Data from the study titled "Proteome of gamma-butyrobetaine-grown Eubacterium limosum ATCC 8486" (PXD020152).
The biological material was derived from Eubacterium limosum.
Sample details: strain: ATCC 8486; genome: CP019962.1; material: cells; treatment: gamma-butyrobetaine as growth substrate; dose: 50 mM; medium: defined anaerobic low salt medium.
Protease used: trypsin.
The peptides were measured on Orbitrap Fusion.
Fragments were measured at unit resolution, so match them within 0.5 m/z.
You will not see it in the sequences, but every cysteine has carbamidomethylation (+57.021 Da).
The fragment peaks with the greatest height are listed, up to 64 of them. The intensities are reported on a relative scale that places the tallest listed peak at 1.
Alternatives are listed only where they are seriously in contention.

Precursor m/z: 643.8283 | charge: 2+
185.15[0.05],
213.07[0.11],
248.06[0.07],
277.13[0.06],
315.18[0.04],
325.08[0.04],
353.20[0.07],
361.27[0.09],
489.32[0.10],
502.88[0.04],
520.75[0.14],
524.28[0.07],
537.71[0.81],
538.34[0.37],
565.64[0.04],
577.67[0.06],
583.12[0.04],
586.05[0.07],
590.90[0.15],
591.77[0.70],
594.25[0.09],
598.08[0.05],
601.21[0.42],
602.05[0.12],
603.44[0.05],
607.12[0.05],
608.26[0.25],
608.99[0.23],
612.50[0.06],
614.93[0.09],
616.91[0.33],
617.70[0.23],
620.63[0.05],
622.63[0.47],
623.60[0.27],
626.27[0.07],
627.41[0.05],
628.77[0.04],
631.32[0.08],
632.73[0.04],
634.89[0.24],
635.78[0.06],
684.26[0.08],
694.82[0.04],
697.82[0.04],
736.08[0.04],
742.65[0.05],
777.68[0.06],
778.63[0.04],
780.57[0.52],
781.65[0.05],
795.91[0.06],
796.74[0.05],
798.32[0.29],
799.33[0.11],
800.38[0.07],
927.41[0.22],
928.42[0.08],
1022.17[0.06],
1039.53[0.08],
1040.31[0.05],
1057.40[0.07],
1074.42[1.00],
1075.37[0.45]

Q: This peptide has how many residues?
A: Length: 10 residues.

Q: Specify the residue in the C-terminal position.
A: Lysine, K.

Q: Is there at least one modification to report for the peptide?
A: None.

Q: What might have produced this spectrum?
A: VIFENCYLTK
Chance of being right: 99%

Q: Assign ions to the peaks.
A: 185.15 is a2; 213.07 is b2; 248.06 is y2; 361.27 is y3; 489.32 is b4; 524.28 is y4; 537.71 is y8 2+; 594.25 is y9 2+; 634.89 is precursor-H2O 2+; 684.26 is y5; 798.32 is y6; 799.33 is y6 isotope; 927.41 is y7; 928.42 is y7 isotope; 1039.53 is b8; 1057.40 is y8-NH3; 1074.42 is y8; 1075.37 is y8 isotope

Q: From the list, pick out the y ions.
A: y2, y3, y4, y5, y6, y7, y8 and y9.

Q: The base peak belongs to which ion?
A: The peak at m/z 1074.42 is y8: the last 8 residues (FENCYLTK), charge 1+.

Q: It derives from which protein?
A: Deoxyribose-phosphate aldolase (deoC1_1, A0A6N3GRC2), residues 131 to 140; the same sequence is also encoded elsewhere (other genes: 1).

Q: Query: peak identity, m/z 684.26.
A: Assignment for m/z 684.26: y5, i.e. the last 5 residues (CYLTK), charge 1+.